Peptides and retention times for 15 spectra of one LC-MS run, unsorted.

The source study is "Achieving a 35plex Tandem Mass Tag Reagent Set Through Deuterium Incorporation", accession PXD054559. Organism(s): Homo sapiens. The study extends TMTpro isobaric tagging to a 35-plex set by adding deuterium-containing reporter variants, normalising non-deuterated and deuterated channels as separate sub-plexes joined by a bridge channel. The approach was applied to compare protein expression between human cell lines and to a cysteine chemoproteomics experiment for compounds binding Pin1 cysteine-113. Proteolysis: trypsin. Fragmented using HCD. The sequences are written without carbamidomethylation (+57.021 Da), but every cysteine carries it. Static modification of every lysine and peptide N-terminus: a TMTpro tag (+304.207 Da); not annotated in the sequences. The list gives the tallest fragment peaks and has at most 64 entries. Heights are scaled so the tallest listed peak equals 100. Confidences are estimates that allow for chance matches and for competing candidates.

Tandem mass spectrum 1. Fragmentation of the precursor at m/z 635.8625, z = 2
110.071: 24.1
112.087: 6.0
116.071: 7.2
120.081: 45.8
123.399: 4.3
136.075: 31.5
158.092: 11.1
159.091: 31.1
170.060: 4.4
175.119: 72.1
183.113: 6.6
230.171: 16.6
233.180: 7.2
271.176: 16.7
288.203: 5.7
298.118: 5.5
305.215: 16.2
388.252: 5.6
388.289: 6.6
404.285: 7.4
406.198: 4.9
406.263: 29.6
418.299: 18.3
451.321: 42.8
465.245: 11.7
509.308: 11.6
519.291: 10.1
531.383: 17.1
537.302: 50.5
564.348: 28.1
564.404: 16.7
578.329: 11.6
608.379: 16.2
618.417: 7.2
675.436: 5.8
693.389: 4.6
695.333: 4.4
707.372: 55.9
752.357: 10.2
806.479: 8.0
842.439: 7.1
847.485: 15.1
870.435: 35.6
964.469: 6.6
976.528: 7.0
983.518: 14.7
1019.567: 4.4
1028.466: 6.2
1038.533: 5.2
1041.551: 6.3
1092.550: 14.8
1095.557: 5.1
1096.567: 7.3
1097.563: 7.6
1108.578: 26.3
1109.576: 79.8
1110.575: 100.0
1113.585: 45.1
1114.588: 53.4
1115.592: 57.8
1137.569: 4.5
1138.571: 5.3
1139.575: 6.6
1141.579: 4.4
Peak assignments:
y_1: 175.119
y_2: 288.203
y_4: 564.348
y_5: 693.389
y_6: 806.479
b_1: 465.245
b_2: 578.329
b_3: 707.372
b_4: 870.435
b_5: 983.518
y_1-NH3: 158.092
y_2-NH3: 271.176
a_4: 842.439
internal LEY: 406.198
imm(R-NH3): 112.087
imm(Y): 136.075
tag ion: 305.215
Best hit: CLEYLLR
Conf.: firm
tR = 62.5 min

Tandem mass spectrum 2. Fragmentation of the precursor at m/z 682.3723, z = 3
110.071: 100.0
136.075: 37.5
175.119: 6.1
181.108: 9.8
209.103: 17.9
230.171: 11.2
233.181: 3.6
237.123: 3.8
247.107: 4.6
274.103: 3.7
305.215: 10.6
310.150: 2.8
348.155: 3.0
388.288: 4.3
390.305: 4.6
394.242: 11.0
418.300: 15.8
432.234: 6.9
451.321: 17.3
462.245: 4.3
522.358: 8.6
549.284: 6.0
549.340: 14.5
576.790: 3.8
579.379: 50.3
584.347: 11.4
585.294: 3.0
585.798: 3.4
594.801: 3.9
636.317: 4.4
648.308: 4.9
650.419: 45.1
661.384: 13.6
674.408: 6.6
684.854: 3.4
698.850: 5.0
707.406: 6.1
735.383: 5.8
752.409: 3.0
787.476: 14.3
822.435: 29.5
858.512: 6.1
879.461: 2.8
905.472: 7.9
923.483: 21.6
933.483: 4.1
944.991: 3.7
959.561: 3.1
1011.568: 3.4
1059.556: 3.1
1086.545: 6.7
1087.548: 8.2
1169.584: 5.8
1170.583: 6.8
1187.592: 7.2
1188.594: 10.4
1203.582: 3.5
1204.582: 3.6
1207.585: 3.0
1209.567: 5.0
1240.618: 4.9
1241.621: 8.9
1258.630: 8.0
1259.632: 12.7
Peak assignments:
y_1: 451.321
y_2: 522.358
y_3: 579.379
y_4: 650.419
y_5: 787.476
y_5++: 394.242
y_6: 858.512
y_7: 959.561
b_1: 418.300
b_2: 549.340
b_4: 707.406
b_5: 822.435
b_6: 923.483
b_7: 1086.545
b_8: 1187.592
b_9: 1258.630
b_6-H2O: 905.472
b_8-H2O: 1169.584
b_9-H2O: 1240.618
a_1: 390.305
internal AH-CO: 181.108
internal AH: 209.103
internal TGD: 274.103
internal TAH: 310.150
imm(H): 110.071
imm(Y): 136.075
tag ion: 305.215
b_7 M+1: 1087.548
b_8-H2O M+1: 1170.583
b_8 M+1: 1188.594
Best hit: LMTGDTYTAHAGAK
Conf.: firm
tR = 33.8 min

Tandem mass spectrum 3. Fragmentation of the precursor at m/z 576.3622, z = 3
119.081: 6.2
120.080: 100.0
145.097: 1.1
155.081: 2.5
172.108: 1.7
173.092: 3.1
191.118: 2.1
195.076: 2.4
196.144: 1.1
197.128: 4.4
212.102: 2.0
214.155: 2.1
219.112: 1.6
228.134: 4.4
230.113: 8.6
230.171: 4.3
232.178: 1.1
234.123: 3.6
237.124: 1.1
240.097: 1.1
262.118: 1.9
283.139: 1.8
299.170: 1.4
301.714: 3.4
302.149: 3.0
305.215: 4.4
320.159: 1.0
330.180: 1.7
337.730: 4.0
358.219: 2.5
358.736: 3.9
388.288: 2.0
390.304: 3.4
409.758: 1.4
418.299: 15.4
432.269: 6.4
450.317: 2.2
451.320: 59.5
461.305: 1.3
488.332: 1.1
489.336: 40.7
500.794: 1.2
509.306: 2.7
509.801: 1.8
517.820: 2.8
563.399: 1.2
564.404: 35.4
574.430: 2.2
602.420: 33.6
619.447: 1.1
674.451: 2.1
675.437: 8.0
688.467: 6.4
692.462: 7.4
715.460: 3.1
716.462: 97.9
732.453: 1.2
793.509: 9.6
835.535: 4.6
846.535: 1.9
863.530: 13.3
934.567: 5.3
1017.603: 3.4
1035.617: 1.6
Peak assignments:
y_1: 451.320
y_2: 564.404
y_3: 692.462
y_4: 793.509
b_1: 418.299
b_2: 489.336
b_3: 602.420
b_4: 716.462
b_5: 863.530
b_6: 934.567
b_7: 1035.617
y_3-H2O: 674.451
y_3-NH3: 675.437
y_5-H2O: 846.535
b_7-H2O: 1017.603
a_1: 390.304
a_3: 574.430
a_4: 688.467
a_5: 835.535
internal AT-CO: 145.097
internal AT-H2O: 155.081
internal AT: 173.092
internal FA-CO: 191.118
internal TQ-H2O: 212.102
internal FA: 219.112
internal LN: 228.134
internal TQ: 230.113
internal NF-CO: 234.123
internal NF: 262.118
internal ALN: 299.170
internal FAT-H2O: 302.149
internal FAT: 320.159
imm(F): 120.080
tag ion: 305.215
Best hit: LALNFATQIK
Conf.: firm
tR = 83.0 min

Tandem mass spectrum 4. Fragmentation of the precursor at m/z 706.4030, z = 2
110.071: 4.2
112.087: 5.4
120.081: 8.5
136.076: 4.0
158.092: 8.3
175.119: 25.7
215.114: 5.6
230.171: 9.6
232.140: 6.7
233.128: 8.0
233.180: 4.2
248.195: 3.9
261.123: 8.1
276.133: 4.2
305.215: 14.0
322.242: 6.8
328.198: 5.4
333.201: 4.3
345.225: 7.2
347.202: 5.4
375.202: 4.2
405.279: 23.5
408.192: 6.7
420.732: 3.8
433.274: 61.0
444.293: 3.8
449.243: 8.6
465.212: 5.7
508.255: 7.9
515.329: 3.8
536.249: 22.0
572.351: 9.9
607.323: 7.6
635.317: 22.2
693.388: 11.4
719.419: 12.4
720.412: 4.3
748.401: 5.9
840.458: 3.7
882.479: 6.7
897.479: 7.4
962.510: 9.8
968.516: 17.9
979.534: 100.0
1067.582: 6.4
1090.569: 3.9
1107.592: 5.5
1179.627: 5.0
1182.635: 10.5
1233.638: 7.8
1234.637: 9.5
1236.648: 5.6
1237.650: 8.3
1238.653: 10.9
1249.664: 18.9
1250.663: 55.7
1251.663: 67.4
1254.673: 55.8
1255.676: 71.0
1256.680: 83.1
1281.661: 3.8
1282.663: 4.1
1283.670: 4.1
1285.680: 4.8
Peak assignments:
y_1: 175.119
y_2: 232.140
y_3: 345.225
y_4: 444.293
y_5: 515.329
y_6: 572.351
y_7: 719.419
y_8: 882.479
y_9: 979.534
b_1: 433.274
b_3: 693.388
b_4: 840.458
b_5: 897.479
b_6: 968.516
b_7: 1067.582
y_1-NH3: 158.092
y_2-NH3: 215.114
y_3-NH3: 328.198
y_9-NH3: 962.510
a_1: 405.279
internal FGA: 276.133
internal FGAV: 375.202
internal PYF: 408.192
internal PYFG: 465.212
internal PYFGA: 536.249
internal PYFGAV: 635.317
imm(R-NH3): 112.087
imm(F): 120.081
imm(Y): 136.076
tag ion: 305.215
Best hit: QPYFGAVIGR
Conf.: firm
tR = 52.5 min

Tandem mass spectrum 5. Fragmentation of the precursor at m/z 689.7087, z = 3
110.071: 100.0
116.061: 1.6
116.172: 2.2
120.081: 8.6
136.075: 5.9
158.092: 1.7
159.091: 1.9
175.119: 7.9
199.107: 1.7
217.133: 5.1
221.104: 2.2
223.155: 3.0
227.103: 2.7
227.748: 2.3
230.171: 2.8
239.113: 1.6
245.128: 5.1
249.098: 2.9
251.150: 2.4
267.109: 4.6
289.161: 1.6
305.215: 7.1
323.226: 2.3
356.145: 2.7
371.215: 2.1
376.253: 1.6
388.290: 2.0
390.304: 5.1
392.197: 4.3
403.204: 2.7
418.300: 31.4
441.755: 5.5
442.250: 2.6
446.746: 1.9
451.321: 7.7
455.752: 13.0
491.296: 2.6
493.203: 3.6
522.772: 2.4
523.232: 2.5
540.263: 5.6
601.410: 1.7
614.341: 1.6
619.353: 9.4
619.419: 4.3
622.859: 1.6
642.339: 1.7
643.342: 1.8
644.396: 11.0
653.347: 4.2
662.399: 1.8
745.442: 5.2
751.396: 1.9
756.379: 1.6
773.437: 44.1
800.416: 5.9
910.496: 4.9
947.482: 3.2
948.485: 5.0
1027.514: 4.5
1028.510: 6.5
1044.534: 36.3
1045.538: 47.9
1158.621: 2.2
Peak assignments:
y_1: 175.119
y_2: 289.161
y_3: 403.204
y_4: 540.263
y_5: 653.347
y_6: 800.416
y_7: 947.482
y_8: 1044.534
y_8++: 522.772
b_1: 418.300
b_3: 644.396
b_4: 773.437
b_5: 910.496
b_5++: 455.752
y_1-NH3: 158.092
y_4-NH3: 523.232
y_6-NH3++: 392.197
y_8-NH3: 1027.514
b_5-H2O++: 446.746
a_1: 390.304
a_4: 745.442
internal PE-CO: 199.107
internal PF-CO: 217.133
internal HI-CO: 223.155
internal PE: 227.103
internal EH-CO: 239.113
internal PF: 245.128
internal EH-H2O: 249.098
internal HI: 251.150
internal EH: 267.109
internal PEE: 356.145
internal PEEH: 493.203
internal PFFLH: 642.339
internal PFFLHN: 756.379
imm(H): 110.071
imm(F): 120.081
tag ion: 305.215
Best hit: LPEEHIPFFLHNNR
Conf.: firm
tR = 64.0 min

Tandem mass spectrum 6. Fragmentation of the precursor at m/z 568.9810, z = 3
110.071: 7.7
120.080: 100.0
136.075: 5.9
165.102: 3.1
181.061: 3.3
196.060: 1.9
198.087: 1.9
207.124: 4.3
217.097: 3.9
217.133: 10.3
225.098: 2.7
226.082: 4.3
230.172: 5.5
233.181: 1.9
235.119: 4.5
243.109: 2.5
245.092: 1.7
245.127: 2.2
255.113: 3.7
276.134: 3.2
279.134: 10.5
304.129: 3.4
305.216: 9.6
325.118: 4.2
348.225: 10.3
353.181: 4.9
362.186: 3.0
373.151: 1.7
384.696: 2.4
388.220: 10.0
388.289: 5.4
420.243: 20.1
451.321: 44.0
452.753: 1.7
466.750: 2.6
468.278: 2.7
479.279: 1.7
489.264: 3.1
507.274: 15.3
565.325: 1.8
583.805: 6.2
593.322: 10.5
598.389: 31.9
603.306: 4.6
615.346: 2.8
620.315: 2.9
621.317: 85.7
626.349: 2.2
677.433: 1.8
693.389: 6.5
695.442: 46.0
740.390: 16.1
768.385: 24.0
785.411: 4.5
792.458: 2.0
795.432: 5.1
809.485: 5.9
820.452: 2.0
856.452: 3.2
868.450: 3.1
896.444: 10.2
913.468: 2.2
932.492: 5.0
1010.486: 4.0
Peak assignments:
y_1: 451.321
y_2: 598.389
y_3: 695.442
y_3++: 348.225
y_4: 809.485
b_1: 420.243
b_2: 507.274
b_3: 621.317
b_4: 768.385
b_5: 896.444
b_6: 1010.486
y_3-H2O: 677.433
y_4-NH3: 792.458
b_2-H2O: 489.264
b_3-H2O: 603.306
a_2: 479.279
a_3: 593.322
a_4: 740.390
a_5: 868.450
internal PF-CO: 217.133
internal QN: 243.109
internal PF: 245.127
internal FQ: 276.134
imm(F): 120.080
tag ion: 305.216
Best hit: DSNFQNPFK
Conf.: firm
tR = 51.2 min

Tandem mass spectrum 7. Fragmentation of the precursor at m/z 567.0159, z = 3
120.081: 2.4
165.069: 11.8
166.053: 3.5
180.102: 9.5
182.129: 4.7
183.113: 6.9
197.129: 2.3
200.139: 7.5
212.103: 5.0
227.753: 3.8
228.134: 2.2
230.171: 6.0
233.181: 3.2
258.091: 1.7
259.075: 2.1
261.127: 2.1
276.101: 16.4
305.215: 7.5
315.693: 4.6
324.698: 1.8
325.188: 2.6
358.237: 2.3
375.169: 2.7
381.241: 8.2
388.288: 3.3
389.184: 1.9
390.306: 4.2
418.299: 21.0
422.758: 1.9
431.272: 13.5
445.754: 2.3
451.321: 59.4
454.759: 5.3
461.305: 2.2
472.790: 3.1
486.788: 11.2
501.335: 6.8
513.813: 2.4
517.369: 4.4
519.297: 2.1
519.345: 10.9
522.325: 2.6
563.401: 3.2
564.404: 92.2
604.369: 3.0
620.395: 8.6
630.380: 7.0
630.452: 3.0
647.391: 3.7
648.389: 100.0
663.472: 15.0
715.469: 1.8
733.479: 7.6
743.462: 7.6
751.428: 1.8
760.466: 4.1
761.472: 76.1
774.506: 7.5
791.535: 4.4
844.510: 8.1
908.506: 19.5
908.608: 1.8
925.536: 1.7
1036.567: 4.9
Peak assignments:
y_1: 451.321
y_2: 564.404
y_3: 663.472
y_4: 791.535
b_1: 418.299
b_2: 519.345
b_3: 648.389
b_4: 761.472
b_5: 908.506
b_6: 1036.567
y_4-NH3: 774.506
b_2-H2O: 501.335
b_3-H2O: 630.380
b_4-H2O: 743.462
b_5-CH4SO: 844.510
a_1: 390.306
a_3: 620.395
a_4: 733.479
internal QV-CO: 200.139
internal QV: 228.134
internal LM(ox): 261.127
internal M(ox)Q: 276.101
internal M(ox)QV: 375.169
internal LM(ox)Q: 389.184
tag ion: 305.215
Best hit: ITELM(ox)QVLK
Conf.: firm
tR = 76.7 min

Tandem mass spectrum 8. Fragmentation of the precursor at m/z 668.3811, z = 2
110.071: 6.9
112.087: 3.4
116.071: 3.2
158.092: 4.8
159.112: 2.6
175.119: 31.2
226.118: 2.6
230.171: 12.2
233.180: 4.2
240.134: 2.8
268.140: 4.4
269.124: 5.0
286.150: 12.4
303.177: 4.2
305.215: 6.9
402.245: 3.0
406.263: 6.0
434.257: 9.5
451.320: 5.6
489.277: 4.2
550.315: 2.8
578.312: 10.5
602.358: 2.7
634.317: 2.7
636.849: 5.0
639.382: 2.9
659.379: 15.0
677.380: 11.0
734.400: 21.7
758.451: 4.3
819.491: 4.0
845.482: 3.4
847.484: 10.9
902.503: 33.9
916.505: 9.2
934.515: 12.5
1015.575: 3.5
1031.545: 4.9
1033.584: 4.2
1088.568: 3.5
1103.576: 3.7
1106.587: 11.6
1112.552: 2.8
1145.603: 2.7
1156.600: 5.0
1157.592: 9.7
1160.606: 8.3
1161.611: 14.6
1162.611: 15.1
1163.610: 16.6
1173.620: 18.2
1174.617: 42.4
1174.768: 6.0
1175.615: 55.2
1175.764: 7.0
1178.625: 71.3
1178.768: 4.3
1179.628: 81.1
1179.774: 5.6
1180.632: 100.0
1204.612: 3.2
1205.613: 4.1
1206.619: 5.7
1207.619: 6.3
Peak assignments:
y_1: 175.119
y_2: 303.177
y_3: 402.245
y_4: 489.277
y_5: 602.358
y_6: 659.379
y_7: 758.451
y_8: 845.482
y_9: 902.503
b_1: 434.257
b_3: 578.312
b_4: 677.380
b_5: 734.400
b_6: 847.484
b_7: 934.515
b_8: 1033.584
y_1-NH3: 158.092
y_2-NH3: 286.150
b_7-H2O: 916.505
b_8-H2O: 1015.575
a_1: 406.263
a_3: 550.315
a_6: 819.491
imm(R-NH3): 112.087
tag ion: 305.215
Best hit: EGSVGLSVQR
Conf.: firm
tR = 23.1 min

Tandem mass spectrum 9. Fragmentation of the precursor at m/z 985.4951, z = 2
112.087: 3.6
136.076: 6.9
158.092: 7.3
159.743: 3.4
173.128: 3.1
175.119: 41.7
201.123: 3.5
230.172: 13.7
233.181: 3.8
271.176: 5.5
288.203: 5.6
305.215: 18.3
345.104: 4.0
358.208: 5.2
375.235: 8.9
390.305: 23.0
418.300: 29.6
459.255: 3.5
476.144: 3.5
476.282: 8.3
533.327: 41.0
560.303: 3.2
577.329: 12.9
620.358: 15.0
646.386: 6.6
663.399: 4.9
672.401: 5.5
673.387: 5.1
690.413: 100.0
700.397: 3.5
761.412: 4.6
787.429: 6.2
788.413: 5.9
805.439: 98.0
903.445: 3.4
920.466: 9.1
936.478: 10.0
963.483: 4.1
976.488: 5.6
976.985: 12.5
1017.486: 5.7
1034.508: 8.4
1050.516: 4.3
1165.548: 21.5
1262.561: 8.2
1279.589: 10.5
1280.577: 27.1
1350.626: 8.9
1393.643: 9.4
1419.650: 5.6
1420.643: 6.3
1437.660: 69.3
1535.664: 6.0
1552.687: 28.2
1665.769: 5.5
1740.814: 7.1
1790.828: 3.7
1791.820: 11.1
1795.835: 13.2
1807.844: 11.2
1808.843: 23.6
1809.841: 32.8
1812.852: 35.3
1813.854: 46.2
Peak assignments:
y_1: 175.119
y_2: 288.203
y_3: 375.235
y_4: 476.282
y_5: 577.329
y_6: 690.413
y_8: 920.466
y_9: 1034.508
y_11: 1279.589
y_12: 1350.626
y_13: 1437.660
y_14: 1552.687
b_1: 418.300
b_2: 533.327
b_3: 620.358
b_5: 805.439
b_6: 936.478
b_7: 1050.516
b_8: 1165.548
b_9: 1280.577
b_10: 1393.643
y_1-NH3: 158.092
y_2-NH3: 271.176
y_3-NH3: 358.208
y_4-NH3: 459.255
y_5-NH3: 560.303
y_6-H2O: 672.401
y_8-NH3: 903.445
y_9-NH3: 1017.486
y_13-H2O: 1419.650
y_13-NH3: 1420.643
y_14-NH3: 1535.664
b_4-H2O: 673.387
b_5-H2O: 787.429
b_5-NH3: 788.413
b_9-H2O: 1262.561
b_13-NH3: 1665.769
a_1: 390.305
p-H2O++: 976.488
p-NH3++: 976.985
internal SL-CO: 173.128
internal SL: 201.123
internal NDD: 345.104
internal MNDD: 476.144
imm(R-NH3): 112.087
tag ion: 305.215
Best hit: IDSANMNDDITTSLR
Conf.: firm
tR = 52.1 min

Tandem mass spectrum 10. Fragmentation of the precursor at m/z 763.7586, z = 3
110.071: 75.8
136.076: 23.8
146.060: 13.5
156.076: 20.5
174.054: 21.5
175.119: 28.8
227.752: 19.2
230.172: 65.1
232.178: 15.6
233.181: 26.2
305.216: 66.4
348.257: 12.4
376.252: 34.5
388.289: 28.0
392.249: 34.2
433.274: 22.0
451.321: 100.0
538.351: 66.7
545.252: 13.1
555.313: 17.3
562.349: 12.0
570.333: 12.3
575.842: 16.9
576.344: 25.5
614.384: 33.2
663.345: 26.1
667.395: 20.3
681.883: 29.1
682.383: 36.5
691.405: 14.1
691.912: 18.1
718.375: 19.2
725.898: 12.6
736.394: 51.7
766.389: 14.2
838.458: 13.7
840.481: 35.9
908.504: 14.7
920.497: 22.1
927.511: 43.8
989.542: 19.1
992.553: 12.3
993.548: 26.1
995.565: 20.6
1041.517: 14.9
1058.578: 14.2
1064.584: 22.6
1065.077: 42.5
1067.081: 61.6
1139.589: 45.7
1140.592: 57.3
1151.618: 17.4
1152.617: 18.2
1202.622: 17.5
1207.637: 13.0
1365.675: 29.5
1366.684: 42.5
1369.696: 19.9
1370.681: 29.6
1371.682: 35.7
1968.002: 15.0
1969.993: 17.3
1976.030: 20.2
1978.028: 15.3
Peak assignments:
y_1: 451.321
y_2: 614.384
y_4: 840.481
y_5: 927.511
y_7: 1139.589
b_1: 392.249
b_2: 555.313
b_3: 718.375
b_4++: 575.842
b_6++: 681.883
imm(Y): 136.076
tag ion: 305.216
b_6++ M+1: 682.383
y_7 M+1: 1140.592
Best hit: SYYKPDSPEYK
Conf.: firm
tR = 33.1 min

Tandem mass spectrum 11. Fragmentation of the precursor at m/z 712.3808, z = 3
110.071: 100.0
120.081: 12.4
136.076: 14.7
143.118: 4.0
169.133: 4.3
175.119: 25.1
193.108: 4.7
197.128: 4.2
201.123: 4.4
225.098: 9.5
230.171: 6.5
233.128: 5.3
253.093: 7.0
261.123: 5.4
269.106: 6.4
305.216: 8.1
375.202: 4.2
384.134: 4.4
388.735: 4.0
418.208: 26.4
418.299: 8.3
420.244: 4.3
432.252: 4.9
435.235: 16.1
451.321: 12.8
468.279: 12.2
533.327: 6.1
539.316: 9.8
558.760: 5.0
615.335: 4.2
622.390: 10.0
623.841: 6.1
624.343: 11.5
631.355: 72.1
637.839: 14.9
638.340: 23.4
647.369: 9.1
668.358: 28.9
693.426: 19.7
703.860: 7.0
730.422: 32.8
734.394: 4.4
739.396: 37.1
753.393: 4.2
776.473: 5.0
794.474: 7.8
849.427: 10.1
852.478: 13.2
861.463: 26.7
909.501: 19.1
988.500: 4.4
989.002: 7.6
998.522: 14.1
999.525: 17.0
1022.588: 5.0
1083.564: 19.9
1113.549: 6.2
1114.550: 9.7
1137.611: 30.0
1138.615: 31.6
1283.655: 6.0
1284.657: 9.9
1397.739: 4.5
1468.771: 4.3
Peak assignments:
y_1: 175.119
y_3: 435.235
y_5: 631.355
y_6: 730.422
y_7: 861.463
y_8: 998.522
y_9: 1113.549
y_11: 1283.655
y_13++: 734.394
b_1: 468.279
b_2: 539.316
b_3: 668.358
b_4: 739.396
b_5: 852.478
b_6: 909.501
b_7: 1022.588
b_8: 1137.611
b_9++: 637.839
y_3-NH3: 418.208
internal VP-CO: 169.133
internal VP: 197.128
internal DH-CO: 225.098
internal PY-CO: 233.128
internal DH: 253.093
internal PY: 261.123
internal HM: 269.106
internal DHM: 384.134
imm(H): 110.071
imm(Y): 136.076
tag ion: 305.216
y_8 M+1: 999.525
b_8 M+1: 1138.615
Best hit: YAEALGLDHMVPVPYR
Conf.: firm
tR = 78.0 min

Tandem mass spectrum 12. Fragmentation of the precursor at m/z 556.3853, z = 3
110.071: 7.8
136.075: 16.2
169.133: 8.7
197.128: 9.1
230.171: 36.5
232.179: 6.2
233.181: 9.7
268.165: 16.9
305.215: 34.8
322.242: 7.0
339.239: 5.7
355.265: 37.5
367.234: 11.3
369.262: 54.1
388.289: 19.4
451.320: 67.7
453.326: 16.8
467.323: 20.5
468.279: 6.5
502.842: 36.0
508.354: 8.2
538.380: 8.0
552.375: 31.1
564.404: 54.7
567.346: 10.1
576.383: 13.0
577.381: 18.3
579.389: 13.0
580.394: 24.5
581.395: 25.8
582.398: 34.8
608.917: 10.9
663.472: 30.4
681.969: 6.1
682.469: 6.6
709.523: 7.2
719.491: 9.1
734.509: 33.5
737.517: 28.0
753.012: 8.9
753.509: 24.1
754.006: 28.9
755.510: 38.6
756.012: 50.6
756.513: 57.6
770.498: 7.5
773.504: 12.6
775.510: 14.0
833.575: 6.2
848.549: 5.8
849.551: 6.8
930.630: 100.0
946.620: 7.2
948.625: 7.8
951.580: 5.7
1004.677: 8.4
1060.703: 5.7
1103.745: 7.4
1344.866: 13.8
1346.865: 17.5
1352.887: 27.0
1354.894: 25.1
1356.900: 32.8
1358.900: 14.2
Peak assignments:
y_1: 451.320
y_2: 564.404
y_3: 663.472
y_4: 734.509
y_5: 833.575
y_6: 930.630
b_1: 737.517
b_1++: 369.262
b_3++: 467.323
b_4: 1004.677
b_4++: 502.842
b_5: 1103.745
b_5++: 552.375
b_6++: 608.917
a_1: 709.523
internal PVA: 268.165
internal PVAV: 367.234
tag ion: 305.215
Best hit: KPVAVLK
Conf.: firm
tR = 42.8 min

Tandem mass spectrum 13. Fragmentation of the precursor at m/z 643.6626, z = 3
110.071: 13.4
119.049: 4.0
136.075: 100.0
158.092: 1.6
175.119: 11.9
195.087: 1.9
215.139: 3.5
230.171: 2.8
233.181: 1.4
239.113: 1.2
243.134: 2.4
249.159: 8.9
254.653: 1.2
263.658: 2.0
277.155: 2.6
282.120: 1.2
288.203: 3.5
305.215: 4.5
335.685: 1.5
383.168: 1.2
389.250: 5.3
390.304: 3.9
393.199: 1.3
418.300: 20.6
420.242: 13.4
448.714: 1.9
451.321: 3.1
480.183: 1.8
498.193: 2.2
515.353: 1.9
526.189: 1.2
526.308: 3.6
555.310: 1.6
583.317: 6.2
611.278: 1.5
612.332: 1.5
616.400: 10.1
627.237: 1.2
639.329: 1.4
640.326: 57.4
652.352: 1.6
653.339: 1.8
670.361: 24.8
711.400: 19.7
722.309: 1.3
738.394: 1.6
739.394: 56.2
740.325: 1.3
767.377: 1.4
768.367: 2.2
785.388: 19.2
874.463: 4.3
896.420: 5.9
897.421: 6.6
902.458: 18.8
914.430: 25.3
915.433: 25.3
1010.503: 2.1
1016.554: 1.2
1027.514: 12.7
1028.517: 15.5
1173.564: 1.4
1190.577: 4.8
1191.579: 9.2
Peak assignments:
y_1: 175.119
y_2: 288.203
y_3: 389.250
y_4: 526.308
y_4++: 263.658
y_6: 670.361
y_6++: 335.685
y_7: 785.388
y_7++: 393.199
y_8: 914.430
y_9: 1027.514
y_10: 1190.577
b_1: 420.242
b_3: 640.326
b_4: 739.394
b_5: 902.458
y_1-NH3: 158.092
y_4-H2O++: 254.653
y_6-H2O: 652.352
y_6-NH3: 653.339
y_7-H2O: 767.377
y_7-NH3: 768.367
y_8-H2O: 896.420
y_8-H2O++: 448.714
a_2: 555.310
a_3: 612.332
a_4: 711.400
a_5: 874.463
internal GH: 195.087
internal TL: 215.139
internal HT: 239.113
internal LE: 243.134
internal YL-CO: 249.159
internal YL: 277.155
internal SGH: 282.120
internal SGHT: 383.168
imm(H): 110.071
imm(Y): 136.075
tag ion: 305.215
y_8-H2O M+1: 897.421
y_8 M+1: 915.433
y_9 M+1: 1028.517
Best hit: DYGVYLEDSGHTLR
Conf.: firm
tR = 43.9 min

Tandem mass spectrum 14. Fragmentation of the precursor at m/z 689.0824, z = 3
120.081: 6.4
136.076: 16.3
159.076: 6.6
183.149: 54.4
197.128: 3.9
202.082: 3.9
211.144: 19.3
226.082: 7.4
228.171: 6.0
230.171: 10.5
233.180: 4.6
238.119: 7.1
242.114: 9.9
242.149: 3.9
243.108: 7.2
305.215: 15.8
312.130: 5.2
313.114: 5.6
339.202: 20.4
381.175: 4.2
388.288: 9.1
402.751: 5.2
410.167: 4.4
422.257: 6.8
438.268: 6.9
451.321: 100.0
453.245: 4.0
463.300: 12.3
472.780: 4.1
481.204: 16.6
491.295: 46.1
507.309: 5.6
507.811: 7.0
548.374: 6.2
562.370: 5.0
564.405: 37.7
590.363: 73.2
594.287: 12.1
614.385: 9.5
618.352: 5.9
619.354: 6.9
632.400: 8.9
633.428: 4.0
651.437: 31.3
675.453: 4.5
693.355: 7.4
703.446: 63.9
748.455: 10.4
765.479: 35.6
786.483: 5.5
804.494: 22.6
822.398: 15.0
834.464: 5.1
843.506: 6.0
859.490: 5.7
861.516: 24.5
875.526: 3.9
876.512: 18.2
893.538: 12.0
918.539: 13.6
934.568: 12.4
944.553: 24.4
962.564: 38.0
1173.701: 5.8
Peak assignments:
y_1: 451.321
y_2: 564.405
y_3: 651.437
y_4: 765.479
y_5: 893.538
b_1: 491.295
b_2: 590.363
b_3: 703.446
b_4: 804.494
b_5: 861.516
b_6: 962.564
y_3-H2O: 633.428
y_4-NH3: 748.455
y_5-H2O: 875.526
y_5-NH3: 876.512
y_5-H2O++: 438.268
b_4-H2O: 786.483
b_5-H2O: 843.506
b_6-H2O: 944.553
a_1: 463.300
a_2: 562.370
a_3: 675.453
a_6: 934.568
internal TG: 159.076
internal PI-CO: 183.149
internal NS: 202.082
internal PI: 211.144
internal IQ: 242.149
internal QN: 243.108
internal PIQ: 339.202
internal PIQN: 453.245
tag ion: 305.215
Best hit: WVLTGTPIQNSLK
Conf.: firm
tR = 84.7 min

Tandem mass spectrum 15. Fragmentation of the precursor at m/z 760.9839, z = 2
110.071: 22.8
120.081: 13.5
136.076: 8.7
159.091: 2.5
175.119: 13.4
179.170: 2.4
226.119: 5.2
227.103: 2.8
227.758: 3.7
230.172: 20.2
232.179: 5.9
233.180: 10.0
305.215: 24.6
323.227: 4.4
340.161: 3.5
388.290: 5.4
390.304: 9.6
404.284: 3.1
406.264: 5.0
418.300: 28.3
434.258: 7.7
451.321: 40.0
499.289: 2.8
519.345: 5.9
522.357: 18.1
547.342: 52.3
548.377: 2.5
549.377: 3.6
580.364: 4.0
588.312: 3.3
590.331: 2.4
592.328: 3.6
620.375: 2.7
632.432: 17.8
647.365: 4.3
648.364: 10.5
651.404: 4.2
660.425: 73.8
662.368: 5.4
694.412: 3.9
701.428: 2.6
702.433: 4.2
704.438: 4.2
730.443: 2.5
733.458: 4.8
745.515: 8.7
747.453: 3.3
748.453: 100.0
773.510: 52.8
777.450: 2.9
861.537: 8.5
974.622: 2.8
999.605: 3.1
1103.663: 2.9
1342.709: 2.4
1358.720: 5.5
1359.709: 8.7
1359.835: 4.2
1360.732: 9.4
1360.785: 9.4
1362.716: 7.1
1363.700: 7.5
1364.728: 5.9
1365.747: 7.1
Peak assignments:
y_1: 451.321
y_2: 522.357
y_3: 651.404
y_4: 748.453
y_5: 861.537
y_6: 974.622
y_7: 1103.663
b_1: 418.300
b_2: 547.342
b_3: 660.425
b_4: 773.510
b_6: 999.605
y_4-H2O: 730.443
a_1: 390.304
a_2: 519.345
a_3: 632.432
a_4: 745.515
internal PE: 227.103
tag ion: 305.215
Best hit: LELIPEAK
Conf.: firm
tR = 68.0 min